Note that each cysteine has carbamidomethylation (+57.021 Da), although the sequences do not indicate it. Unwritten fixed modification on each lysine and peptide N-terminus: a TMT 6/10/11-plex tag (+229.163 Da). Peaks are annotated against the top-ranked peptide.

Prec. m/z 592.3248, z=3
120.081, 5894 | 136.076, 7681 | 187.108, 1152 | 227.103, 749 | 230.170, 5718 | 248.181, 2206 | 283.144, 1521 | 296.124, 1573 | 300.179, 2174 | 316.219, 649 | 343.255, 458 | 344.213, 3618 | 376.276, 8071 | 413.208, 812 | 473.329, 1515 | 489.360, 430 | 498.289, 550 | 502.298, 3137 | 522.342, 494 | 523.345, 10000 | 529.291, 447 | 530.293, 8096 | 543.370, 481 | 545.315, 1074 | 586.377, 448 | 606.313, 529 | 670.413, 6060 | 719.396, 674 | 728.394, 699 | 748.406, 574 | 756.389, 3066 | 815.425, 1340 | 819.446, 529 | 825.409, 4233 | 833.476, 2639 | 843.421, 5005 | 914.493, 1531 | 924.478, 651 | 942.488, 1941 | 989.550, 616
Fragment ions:
376.28  y1
523.35  y2
670.41  y3
833.48  y4
344.21  b1
530.29  b2
756.39  b4
843.42  b5
942.49  b6
825.41  b5-18
924.48  b6-18
316.22  a1
502.30  a2
728.39  a4
815.43  a5
914.49  a6
187.11  SV internal
227.10  PE internal
120.08  immonium F
136.08  immonium Y
230.17  whole tag
Rank 1: NWPESVYFFK
Confidence: 0.99
Monoisotopic mass: 1773.9496 Da; Precursor mass error: +1.7 ppm; Cleavages seen: 8 of 9; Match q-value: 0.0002; From protein: Proteoglycan 4 (PRG4, Q92954); Position in protein: 1254-1263; Measured neutral mass: 1773.953 Da; Order not fixed by the main ion series: P3-E4

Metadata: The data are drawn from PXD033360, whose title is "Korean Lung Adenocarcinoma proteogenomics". The sample under study is from Homo sapiens. Sample conditions: material: lung tissue; clinical group: never-smoker lung adenocarcinoma without EGFR or ALK alteration; extract: tryptic peptides, high-pH reversed-phase fraction, global proteome; fraction: 19. Cleaved with trypsin. Fragmentation by HCD; spectra measured on Q Exactive.